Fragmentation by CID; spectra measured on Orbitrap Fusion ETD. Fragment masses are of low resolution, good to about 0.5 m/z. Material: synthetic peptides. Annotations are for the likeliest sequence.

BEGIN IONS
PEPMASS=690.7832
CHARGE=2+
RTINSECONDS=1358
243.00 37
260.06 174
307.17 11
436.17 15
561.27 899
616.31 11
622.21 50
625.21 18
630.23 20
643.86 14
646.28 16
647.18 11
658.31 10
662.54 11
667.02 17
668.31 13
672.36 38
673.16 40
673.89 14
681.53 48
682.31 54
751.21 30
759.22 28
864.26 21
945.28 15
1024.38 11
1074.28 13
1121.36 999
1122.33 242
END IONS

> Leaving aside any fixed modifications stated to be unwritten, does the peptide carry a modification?
Yes, this peptide carries carbamidomethylation on C4 and carbamidomethylation on C10.

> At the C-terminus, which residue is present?
K = lysine.

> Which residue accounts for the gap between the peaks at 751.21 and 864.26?
The observed gap, 113.05, agrees with the residue mass of leucine or isoleucine (L/I), 113.08.

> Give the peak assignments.
622.21 (y5), 751.21 (y6 +E), 864.26 (y7 +L), 1121.36 (y9 +PC(+57.02)), 561.27 (y9²⁺), 260.06 (b2 +MQ), 630.23 (b5 +PC(+57.02)L), 759.22 (b6 +E), 945.28 (b8 +GE), 243.00 (b2-NH3), 1122.33 (y9+i)

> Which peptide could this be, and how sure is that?
MQPC(+57.02)LEGEEC(+57.02)K, probability 0.99